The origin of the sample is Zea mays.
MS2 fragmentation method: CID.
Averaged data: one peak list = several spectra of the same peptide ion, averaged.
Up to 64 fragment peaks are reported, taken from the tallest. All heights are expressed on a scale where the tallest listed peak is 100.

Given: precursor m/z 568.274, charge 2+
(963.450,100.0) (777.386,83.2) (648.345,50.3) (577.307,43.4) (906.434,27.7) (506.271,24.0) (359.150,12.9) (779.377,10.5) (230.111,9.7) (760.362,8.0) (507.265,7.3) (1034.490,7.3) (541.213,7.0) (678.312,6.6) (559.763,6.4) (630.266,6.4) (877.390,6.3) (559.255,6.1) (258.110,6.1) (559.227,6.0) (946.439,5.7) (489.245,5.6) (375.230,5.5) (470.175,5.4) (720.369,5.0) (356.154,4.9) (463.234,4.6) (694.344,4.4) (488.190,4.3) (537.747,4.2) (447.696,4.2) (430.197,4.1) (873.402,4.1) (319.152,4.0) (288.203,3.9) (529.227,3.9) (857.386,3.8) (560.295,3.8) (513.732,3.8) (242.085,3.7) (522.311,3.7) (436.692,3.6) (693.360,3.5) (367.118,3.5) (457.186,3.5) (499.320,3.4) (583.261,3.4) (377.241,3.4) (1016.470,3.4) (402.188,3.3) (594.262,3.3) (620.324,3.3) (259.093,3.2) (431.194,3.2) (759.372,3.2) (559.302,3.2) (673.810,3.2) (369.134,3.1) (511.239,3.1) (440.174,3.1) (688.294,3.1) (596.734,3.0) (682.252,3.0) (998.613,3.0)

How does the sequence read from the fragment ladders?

The 2+ precursor ion, m/z 568.274, has neutral mass 1134.533 Da.

Reading the y ions from the C-terminus, with water plus a proton (19.018) as the start:
y2 288.203: +269.185 = a gap that may be L/I + R (this step gives no order)
y3 375.230: +87.027 = S
y4 506.271: +131.041 = M
y5 577.307: +71.036 = A
y6 648.345: +71.038 = A
y7 777.386: +129.041 = E
y8 906.434: +129.048 = E
y9 963.450: +57.016 = G
y10 1034.490: +71.040 = A
End of the y ladder to MH+: 101.05 = T

With a proton (1.007) as the starting point, the b ladder from the N-terminus reads:
b ion 230.111: +229.104 = a gap that may be Q + T (this step gives no order)
b ion 359.150: +129.039 = E
b ion 488.190: +129.040 = E
b ion 559.227: +71.037 = A
b ion 630.266: +71.039 = A

Partial sequence: TAGEEAAMS{269.185}.

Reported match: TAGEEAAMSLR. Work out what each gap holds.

- LR: calculated 269.185, observed 269.185
Total: 1134.534 Da calculated, 1134.533 Da from the precursor.

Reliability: 99%
Interpreted peaks: 288.20 y2 | 375.23 y3 | 506.27 y4 | 577.31 y5 | 648.35 y6 | 777.39 y7 | 906.43 y8 | 963.45 y9 | 1034.49 y10 | 230.11 b3 | 359.15 b4 | 488.19 b5 | 559.23 b6 | 630.27 b7 | 489.25 y4-17 | 559.30 y5-18 | 759.37 y7-18 | 760.36 y7-17 | 1016.47 y10-18 | 470.18 b5-18 | 541.21 b6-18 | 559.26 p-18^2 | 559.76 p-17^2 | 258.11 int AGE | 259.09 int EE | 507.27 y4 M+1